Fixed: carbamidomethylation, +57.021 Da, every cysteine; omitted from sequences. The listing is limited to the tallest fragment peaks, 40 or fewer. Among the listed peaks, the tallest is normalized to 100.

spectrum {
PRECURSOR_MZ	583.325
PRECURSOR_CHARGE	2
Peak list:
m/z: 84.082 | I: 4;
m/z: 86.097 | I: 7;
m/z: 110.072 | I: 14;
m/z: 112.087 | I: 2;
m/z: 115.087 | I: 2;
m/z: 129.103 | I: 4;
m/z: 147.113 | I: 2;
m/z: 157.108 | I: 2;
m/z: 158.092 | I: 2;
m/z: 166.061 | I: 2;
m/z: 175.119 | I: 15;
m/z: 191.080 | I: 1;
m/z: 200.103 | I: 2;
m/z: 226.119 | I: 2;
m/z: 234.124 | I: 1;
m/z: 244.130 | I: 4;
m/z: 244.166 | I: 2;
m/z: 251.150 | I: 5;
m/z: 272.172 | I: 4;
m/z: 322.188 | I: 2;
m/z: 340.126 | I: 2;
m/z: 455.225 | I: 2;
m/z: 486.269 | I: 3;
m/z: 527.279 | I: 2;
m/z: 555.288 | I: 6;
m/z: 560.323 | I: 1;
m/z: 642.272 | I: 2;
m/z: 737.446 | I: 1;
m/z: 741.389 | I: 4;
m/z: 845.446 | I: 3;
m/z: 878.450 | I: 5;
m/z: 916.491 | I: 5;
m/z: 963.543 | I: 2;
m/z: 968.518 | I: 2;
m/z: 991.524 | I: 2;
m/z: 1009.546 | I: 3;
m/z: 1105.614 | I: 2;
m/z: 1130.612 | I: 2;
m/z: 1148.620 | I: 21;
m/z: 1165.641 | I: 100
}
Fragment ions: parent at 1165.641, y1 at 175.119, H immonium at 110.072, L/I immonium at 86.097, b8 at 878.450, b7 at 741.389, y9 at 1009.546, R-NH3 immonium at 112.087, y1-H2O at 157.108, y1-NH3 at 158.092
Peptide: RAGEEVVHLR (highly likely)
Formula: C49H84N18O15; Calculated mass: 1164.6364 Da; Source protein: Ornithine carbamoyltransferase (argF, A0ABY3YWB8); Residues: 36-45; Observed mass: 1164.635 Da; Residues the ladder does not order: A2-V7

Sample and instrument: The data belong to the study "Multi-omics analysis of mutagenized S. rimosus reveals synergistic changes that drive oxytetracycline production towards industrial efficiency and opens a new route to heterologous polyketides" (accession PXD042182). Derived from Streptomyces rimosus subsp. rimosus. The sample: material: cells. Proteolytic enzyme: trypsin. Tandem mass spectra were obtained on Q Exactive HF. These are deconvoluted peaks, so an ion of higher charge, the precursor included, can appear at its 1+ m/z.